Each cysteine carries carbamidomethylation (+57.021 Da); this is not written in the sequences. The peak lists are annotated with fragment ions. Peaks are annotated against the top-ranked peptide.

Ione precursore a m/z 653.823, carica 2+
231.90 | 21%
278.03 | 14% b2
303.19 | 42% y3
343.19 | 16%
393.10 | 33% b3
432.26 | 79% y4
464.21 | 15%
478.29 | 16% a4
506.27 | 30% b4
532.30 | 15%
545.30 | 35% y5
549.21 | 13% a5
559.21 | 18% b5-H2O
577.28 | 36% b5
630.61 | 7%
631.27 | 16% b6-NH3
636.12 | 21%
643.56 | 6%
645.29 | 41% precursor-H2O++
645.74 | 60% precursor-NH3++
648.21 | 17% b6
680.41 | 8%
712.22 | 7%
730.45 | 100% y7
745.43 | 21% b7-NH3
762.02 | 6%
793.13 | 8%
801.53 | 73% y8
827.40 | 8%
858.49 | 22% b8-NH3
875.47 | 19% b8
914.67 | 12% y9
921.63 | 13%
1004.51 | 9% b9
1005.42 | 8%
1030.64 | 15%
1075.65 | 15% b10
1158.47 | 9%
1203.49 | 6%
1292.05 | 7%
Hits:
* YNDLAANIEAGR (very strong, 99%)
Calculated mass: 1305.6313 Da
Bond coverage: 9 of 11
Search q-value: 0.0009
Order not shown by the fragments: Y1-N2, G11-R12

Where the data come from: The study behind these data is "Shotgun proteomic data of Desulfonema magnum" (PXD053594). Source organism: Desulfonema magnum str. Montpellier. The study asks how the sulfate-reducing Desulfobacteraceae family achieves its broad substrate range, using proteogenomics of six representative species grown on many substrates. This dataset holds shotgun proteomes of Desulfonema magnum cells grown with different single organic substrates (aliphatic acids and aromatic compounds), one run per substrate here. The sample: material: cells; medium: 4-hydroxybenzoate; extract: whole-cell lysate, in-solution tryptic digest (shotgun). The digesting enzyme was trypsin. The spectra were recorded on Bruker Daltonics amaZon series. Low-resolution MS/MS; allow 0.5 m/z on fragment masses.